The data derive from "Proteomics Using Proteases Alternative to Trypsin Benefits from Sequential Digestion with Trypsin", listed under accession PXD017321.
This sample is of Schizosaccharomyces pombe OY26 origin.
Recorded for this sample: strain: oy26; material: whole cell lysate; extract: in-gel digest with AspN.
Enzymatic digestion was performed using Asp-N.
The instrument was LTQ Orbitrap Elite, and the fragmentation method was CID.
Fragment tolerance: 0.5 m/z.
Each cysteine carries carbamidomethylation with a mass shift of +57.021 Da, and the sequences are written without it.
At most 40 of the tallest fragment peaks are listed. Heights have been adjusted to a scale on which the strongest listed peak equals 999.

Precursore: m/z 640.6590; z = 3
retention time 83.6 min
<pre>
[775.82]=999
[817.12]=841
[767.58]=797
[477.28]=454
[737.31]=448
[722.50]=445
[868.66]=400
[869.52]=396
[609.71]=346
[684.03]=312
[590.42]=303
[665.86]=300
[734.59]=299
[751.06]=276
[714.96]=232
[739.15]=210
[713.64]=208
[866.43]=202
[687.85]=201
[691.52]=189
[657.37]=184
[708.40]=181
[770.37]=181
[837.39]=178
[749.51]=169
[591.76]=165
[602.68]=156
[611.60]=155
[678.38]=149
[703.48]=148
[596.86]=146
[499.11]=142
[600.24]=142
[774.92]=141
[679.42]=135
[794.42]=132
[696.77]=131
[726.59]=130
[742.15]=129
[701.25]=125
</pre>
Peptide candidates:
1) DVRGVCSISNELIGSASR	high
Formula: C77H134N26O29S; Theoretical neutral mass: 1918.9531 Da; Precursor error: +1.1 ppm; Bonds covered: 6 of 17; From protein: Ubiquitin homeostasis protein lub1 (lub1, O94289); Location: 16-33; Order not shown by the fragments: D1-R3, G4-E11, A16-R18
Explained peaks: {"y15++": 775.82, "y5": 477.28, "b13++": 722.50, "b11++": 609.71, "y6": 590.42, "b12++": 665.86, "b14++": 751.06, "y7": 703.48, "b15++": 794.42}